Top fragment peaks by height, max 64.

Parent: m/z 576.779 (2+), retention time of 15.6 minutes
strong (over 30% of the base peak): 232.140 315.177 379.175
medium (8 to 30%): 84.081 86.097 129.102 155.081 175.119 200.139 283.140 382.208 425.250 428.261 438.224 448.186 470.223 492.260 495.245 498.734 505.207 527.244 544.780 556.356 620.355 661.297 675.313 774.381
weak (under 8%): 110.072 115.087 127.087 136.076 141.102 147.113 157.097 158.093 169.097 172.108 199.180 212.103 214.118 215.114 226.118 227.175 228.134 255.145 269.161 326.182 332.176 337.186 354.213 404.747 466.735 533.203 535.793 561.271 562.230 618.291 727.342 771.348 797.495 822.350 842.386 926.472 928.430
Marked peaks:
175.119	y1
232.140	y2
379.175	y3
492.260	y4
620.355	y5
771.348	y6
842.386	y7
470.223	y8^2
498.734	y9^2
527.244	y10^2
157.097	b2
214.118	b3
382.208	b5
533.203	b6
661.297	b7
774.381	b8
158.093	y1-NH3
215.114	y2-NH3
315.177	y3-CH4SO
428.261	y4-CH4SO
556.356	y5-CH4SO
438.224	y8-CH4SO^2
466.735	y9-CH4SO^2
495.245	y10-CH4SO^2
129.102	a2
354.213	a5
505.207	a6
544.780	prec-CH4SO^2
127.087	int GP-CO
141.102	int PA-CO
155.081	int GP
169.097	int PA
212.103	int GGP
226.118	int GPA
283.140	int GGPA
448.186	int PAC[Trioxidation]K
561.271	int PAC[Trioxidation]KI
84.081	K-NH3 immonium
86.097	L/I immonium
Peptide: VGGPAC[Trioxidation]KIM[Oxidation]GR, 0.90
Elemental formula: C45H81N15O16S2
Theoretical neutral mass: 1151.5427 Da
Bond coverage: 10 of 10
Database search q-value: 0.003
Protein: Methyl-coenzyme M reductase I subunit beta (mcrB, O27236)
Organism: Methanothermobacter thermautotrophicus
Measured neutral mass: 1151.543 Da
Order not fixed by the main ion series: none

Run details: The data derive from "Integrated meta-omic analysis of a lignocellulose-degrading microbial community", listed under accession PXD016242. Digestion was done with trypsin. MS instrument: Q Exactive | fragmentation: HCD.